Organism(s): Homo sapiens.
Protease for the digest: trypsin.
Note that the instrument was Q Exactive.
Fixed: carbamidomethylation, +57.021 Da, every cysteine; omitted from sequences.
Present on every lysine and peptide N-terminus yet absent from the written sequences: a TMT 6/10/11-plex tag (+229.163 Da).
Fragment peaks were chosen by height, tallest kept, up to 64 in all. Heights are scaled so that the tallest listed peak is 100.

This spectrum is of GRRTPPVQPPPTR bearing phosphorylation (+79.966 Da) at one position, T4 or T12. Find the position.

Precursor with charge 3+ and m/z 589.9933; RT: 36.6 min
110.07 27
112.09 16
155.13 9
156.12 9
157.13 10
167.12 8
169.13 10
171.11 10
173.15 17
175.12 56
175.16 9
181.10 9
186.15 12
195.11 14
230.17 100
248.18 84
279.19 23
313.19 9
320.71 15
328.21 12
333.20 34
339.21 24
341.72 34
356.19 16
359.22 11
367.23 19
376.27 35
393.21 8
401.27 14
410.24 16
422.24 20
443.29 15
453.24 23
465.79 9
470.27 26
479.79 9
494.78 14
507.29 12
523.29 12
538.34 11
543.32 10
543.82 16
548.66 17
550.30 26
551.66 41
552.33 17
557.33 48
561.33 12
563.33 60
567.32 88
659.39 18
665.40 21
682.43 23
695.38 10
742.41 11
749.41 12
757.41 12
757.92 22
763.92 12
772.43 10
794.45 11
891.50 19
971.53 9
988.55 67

Modification at T4 explains y4 at 470.27, y5 at 567.32 and y9 at 988.55; modification at T12 does not. Site assignment: T4 (GRRT(ph)PPVQPPPTR).

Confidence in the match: almost certain, 99%
Peak labels:
imm. R-NH3 112.09
y1 175.12
intact tag 230.17
b4-H3PO4++ 341.72
y3-NH3 356.19
PPPT internal 393.21
PPVQ internal 422.24
b2 443.29
y4-NH3 453.24
y4 470.27
y9++ 494.78
y5-NH3 550.30
b8-H3PO4++ 552.33
p-H3PO4+++ 557.33
y5 567.32
b4-H3PO4 682.43
y6 695.38
y7 794.45
y8 891.50
y9-NH3 971.53
y9 988.55